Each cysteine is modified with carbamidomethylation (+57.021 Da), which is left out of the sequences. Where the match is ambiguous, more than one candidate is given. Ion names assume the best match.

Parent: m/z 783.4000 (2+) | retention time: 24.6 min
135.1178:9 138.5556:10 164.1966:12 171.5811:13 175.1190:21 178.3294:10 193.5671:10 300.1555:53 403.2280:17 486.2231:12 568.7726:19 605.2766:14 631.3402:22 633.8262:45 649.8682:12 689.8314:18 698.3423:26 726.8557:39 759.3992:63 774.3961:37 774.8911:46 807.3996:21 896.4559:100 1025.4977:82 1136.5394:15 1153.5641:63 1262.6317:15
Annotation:
mz,ion
175.1190,y1
403.2280,y3
631.3402,y5
759.3992,y6
896.4559,y7
1025.4977,y8
1153.5641,y9
633.8262,y10 2+
698.3423,y11 2+
726.8557,y12 2+
300.1555,b3
807.3996,b7
1262.6317,b11
1136.5394,y9-NH3
568.7726,y9-NH3 2+
689.8314,y11-NH3 2+
774.3961,precursor-H2O 2+
774.8911,precursor-NH3 2+
First choice: LGELQEHQEVVER (99%)
Modifications: none
Calculated monoisotopic mass: 1564.7845 Da
Share of listed intensity explained: 87%
Backbone bonds with an ion: 11 of 12
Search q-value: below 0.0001
From protein: Chromosome partition protein Smc (smc1, A0A0D8FW87)
Location: 255-267
Species: Ferrimicrobium acidiphilum
Observed mass: 1564.785 Da
Stretches of unproven order: E9-V10

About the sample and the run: Sample organism: Ferrimicrobium acidiphilum DSM 19497. The sample: strain: DSM 19497; material: cells. The digesting enzyme was trypsin. Setup: Orbitrap Fusion, HCD.